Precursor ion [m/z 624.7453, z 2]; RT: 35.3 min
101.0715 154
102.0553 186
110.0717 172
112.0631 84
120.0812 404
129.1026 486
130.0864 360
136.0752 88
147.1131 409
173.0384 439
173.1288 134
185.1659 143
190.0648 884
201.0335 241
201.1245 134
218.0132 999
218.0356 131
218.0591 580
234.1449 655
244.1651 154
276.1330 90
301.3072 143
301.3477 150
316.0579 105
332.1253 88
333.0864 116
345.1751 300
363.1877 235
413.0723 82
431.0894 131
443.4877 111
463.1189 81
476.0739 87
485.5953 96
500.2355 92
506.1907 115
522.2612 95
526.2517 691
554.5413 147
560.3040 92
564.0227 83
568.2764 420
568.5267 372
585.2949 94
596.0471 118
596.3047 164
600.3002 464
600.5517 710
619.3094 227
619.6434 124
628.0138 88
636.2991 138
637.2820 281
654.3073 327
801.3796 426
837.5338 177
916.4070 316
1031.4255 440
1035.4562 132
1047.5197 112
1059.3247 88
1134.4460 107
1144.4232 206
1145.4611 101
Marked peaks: 147.1131 y1 +K, 234.1449 y2 +S, 363.1877 y3 +E, 526.2517 y4 +Y, 654.3073 y5 +Q, 801.3796 y6 +F, 916.4070 y7 +D, 1031.4255 y8 +N(deam), 1134.4460 y9 +C, 218.0591 b2 +NC, 333.0864 b3 +N(deam), 129.1026 y1-H2O, 130.0864 y1-NH3, 345.1751 y3-H2O, 636.2991 y5-H2O, 637.2820 y5-NH3, 201.0335 b2-NH3, 316.0579 b3-NH3, 431.0894 b4-NH3, 190.0648 a2, 276.1330 int. FQ, 506.1907 int. N(deam)DFQ, 101.0715 Q immonium, 102.0553 E immonium, 120.0812 F immonium, 136.0752 Y immonium
Match: NCN(deam)DFQYESK
Assignment confidence: near certain
Modified residues: deamidation on N3; Formula: C52H73N13O21S; Precursor mass error: -0.3 ppm; Intensity explained: 53%; Bond coverage: 9 of 9; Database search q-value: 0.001; Residues the ladder does not order: none

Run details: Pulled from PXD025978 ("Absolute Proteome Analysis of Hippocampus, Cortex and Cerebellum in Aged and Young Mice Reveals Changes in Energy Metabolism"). Sampled organism(s): Mus musculus. Sample details: strain: C57BL/10J; extract: SDS lysate, MED FASP LysC and trypsin digest. The proteins had been digested by trypsin. These are HCD spectra acquired on Q Exactive HF.